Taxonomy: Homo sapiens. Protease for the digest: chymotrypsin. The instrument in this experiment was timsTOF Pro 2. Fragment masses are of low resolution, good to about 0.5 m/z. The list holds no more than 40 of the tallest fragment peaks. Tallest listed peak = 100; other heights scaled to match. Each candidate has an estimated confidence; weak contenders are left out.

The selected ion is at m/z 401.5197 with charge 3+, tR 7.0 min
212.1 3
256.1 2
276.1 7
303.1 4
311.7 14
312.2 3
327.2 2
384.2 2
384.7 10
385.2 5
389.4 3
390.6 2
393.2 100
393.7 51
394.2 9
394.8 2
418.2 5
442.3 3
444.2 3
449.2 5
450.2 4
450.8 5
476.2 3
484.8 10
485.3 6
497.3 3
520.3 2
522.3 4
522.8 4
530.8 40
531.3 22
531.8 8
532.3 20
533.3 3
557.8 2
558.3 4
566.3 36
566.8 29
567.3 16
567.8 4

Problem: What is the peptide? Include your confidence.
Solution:
1. AAC[+57.0215]DPRHGRY (0.99)

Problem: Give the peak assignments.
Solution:
ion	m/z
b3	303.1
y6^2+	393.2
b4	418.2
y8^2+	530.8
y9^2+	566.3